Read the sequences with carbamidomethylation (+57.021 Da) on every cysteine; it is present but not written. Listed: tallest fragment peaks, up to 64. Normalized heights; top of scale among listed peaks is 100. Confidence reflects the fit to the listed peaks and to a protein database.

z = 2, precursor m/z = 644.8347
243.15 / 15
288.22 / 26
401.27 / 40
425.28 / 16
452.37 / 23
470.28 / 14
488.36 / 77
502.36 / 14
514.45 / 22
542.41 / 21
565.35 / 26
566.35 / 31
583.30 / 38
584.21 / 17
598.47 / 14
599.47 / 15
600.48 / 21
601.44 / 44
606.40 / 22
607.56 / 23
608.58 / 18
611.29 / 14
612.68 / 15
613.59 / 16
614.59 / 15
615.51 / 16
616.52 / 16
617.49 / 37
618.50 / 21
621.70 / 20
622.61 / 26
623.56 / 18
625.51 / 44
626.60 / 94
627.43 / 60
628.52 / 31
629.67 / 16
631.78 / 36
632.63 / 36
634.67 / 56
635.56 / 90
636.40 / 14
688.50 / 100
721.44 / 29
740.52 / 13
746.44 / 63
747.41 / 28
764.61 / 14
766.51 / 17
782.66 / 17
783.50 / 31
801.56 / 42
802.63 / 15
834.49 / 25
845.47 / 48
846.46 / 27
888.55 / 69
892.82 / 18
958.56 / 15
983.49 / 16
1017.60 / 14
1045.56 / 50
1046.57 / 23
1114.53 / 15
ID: (ac)-DNESLSLSILR
Assignment confidence: more likely than not
Measured neutral mass: 1287.655 Da
Assigned peaks: {"y6": 688.50, "p-H2O^2": 635.56, "y4 or b4": 488.36, "y8 or b8": 888.55, "y5": 601.44, "y7": 801.56, "b3 or y3": 401.27, "b5-H2O": 583.30, "y10^2": 566.35, "b7-H2O": 783.50, "y2": 288.22, "b5-H2O M+1": 584.21, "b9-H2O": 983.49, "y7 M+1": 802.63, "b10": 1114.53, "y9": 1017.60, "b4-H2O": 470.28}

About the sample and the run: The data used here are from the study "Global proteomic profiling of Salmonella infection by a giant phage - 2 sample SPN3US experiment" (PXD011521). Protease used: trypsin. MS used: LTQ Orbitrap Velos. Fragment masses are of low resolution, good to about 0.5 m/z.